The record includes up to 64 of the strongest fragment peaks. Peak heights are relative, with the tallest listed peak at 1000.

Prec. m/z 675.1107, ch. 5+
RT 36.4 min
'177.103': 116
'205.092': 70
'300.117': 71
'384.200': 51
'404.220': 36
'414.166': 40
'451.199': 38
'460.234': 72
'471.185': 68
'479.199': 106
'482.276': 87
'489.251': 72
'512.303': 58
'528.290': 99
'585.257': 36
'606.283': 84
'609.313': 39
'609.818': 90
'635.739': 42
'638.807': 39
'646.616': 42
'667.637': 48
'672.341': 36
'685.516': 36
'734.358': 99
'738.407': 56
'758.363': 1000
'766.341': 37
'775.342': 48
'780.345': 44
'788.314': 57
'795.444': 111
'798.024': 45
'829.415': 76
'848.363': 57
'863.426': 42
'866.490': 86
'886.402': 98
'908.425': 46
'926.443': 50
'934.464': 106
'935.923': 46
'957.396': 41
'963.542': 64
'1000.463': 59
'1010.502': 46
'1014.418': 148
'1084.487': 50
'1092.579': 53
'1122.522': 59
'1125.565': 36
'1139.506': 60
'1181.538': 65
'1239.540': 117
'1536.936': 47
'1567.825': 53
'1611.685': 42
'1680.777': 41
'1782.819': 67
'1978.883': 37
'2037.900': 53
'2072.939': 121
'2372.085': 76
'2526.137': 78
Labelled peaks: 460.23 is y4; 758.36 is y7 +P[+15.9949]GQ; 829.42 is y8 +A; 1000.46 is y10 +NG; 935.92 is y19++; 908.43 is b20++; 2072.94 is b23 +P[+15.9949]GS; 2372.09 is b26 +P[+15.9949]GE; 585.26 is y12-NH3++; 1084.49 is b24-H2O++; 2526.14 is b28-NH3; 177.10 is a2; 300.12 is internal GEP[+15.9949]; 414.17 is internal P[+15.9949]GEN; 471.19 is internal P[+15.9949]GENG
Best candidate: GFSGLDGAKGDTGPAGP[+15.9949]KGEP[+15.9949]GSP[+15.9949]GENGAP[+15.9949]GQMGPR
Match probability: 15%
Not ruled out: GFSGLDGAKGDTGP[+15.9949]AGPKGEP[+15.9949]GSP[+15.9949]GENGAP[+15.9949]GQMGPR - 15%
The site of the modification is ambiguous.

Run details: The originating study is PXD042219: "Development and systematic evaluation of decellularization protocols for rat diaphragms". The biological material was derived from Rattus norvegicus. About 5 mg decellularized diaphragm tissue was homogenized and lyophilized, then digested by filter-aided sample preparation (FASP). Nano-LC (UltiMate 3000) coupled to an ESI-QTOF Impact II mass spectrometer. Digestion enzyme: trypsin. Acquisition instrument: impact II.